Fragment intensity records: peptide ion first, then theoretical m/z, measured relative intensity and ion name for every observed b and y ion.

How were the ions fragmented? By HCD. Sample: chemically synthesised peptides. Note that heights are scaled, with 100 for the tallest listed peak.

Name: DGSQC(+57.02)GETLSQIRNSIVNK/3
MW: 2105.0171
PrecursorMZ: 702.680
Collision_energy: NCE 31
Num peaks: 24
147.113 16 y1+
173.056 19 b2+
260.088 15 b3+
261.156 35 y2+
360.224 14 y3+
388.146 8 b4+
415.746 2 y7++
472.288 3 y8++
473.308 3 y4+
536.317 4 y9++
548.177 7 b5+
579.833 19 y10++
636.375 14 y11++
674.383 3 y6+
686.899 40 y12++
751.420 16 y13++
779.931 100 y14++
830.484 6 y7+
859.946 93 y15++
923.976 9 y16++
967.492 3 y17++
980.463 2 b18++
1158.659 9 y10+
1271.743 2 y11+

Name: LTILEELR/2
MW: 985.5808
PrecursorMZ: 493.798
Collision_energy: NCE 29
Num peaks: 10
175.119 6 y1+
215.139 34 b2+
288.203 17 y2+
328.223 5 b3+
386.732 4 y6++
417.246 10 y3+
546.288 53 y4+
659.372 76 y5+
772.456 100 y6+
873.504 41 y7+

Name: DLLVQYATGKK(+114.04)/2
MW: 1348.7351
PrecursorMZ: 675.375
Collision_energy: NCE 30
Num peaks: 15
229.118 77 b2+
261.156 17 y1+
342.202 100 b3+
389.251 11 y2+
441.271 17 b4+
446.272 19 y3+
455.243 2 y7++
547.320 31 y4+
561.319 3 y9++
618.357 48 y5+
732.393 4 b6+
781.420 65 y6+
909.479 47 y7+
1008.547 44 y8+
1121.631 7 y9+

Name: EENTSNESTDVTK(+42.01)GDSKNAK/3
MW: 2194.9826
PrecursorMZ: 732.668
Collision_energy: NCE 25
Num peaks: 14
259.092 15 b2+
373.135 4 b3+
445.241 2 y8++
474.183 2 b4+
495.764 5 y9++
602.812 5 y11++
653.336 9 y12++
696.852 39 y13++
761.373 42 y14++
818.395 64 y15++
861.911 100 y16++
889.474 2 y8+
912.435 36 y17++
969.456 54 y18++

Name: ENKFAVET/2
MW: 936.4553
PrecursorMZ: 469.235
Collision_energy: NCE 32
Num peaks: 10
120.066 100 y1+
244.093 3 b2+
249.108 8 y2+
372.188 6 b3+
519.256 8 b4+
590.293 23 b5+
689.362 12 b6+
694.377 5 y6+
808.420 2 y7+
818.404 3 b7+

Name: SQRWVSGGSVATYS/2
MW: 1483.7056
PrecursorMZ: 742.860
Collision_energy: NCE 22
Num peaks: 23
216.098 7 b2+
269.113 91 y2+
370.161 40 y3+
372.199 14 b3+
441.198 32 y4+
473.230 5 b9++
522.765 25 b10++
540.266 11 y5+
558.278 58 b4+
608.807 100 b12++
627.298 5 y6+
657.347 54 b5+
690.339 53 b13++
744.379 18 b6+
801.400 5 b7+
828.373 23 y9+
858.422 9 b8+
945.454 21 b9+
1044.522 58 b10+
1113.521 5 y11+
1115.559 79 b11+
1216.607 63 b12+
1269.622 5 y12+